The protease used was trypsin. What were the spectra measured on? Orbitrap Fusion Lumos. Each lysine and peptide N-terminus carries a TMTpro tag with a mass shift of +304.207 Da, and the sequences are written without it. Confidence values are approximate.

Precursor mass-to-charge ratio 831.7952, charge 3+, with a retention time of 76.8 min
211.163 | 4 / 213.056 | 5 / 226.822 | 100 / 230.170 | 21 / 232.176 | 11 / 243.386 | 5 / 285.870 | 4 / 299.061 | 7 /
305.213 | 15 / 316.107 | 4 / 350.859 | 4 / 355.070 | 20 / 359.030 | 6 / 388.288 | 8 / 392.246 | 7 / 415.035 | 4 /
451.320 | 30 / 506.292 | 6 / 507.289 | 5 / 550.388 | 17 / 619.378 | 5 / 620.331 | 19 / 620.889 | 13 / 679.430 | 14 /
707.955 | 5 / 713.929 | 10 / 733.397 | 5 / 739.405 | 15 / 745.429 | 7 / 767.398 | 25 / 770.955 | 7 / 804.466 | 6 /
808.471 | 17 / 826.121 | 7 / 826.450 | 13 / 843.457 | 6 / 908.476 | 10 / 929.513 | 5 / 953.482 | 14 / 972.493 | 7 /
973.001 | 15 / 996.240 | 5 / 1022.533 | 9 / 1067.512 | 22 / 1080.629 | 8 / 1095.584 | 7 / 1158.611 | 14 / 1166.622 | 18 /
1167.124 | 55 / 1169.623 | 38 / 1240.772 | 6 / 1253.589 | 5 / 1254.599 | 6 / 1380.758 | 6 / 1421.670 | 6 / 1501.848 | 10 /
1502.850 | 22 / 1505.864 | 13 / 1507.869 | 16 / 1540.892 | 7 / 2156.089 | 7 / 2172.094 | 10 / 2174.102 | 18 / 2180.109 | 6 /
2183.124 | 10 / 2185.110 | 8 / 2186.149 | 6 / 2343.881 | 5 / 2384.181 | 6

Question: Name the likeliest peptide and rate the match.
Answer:
1) SNNFWNWKEEVK: very strong

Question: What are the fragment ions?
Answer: y1 at 451.32, y2 at 550.39, y3 at 679.43, y4 at 808.47, y5 at 1240.77, y5^2 at 620.89, y6^2 at 713.93, y7 at 1540.89, y7^2 at 770.96, b1 at 392.25, b2 at 506.29, b3 at 620.33, b4 at 767.40, b5 at 953.48, b6 at 1067.51, b7 at 1253.59, b8^2 at 843.46, b10^2 at 972.49, a4 at 739.41, precursor-17^3 at 826.12, intact tag at 305.21, precursor-17^3 iso1 at 826.45, b10^2 iso1 at 973.00, b7 iso1 at 1254.60

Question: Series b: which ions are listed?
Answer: b1, b2, b3, b4, b5, b6, b7, b8 and b10.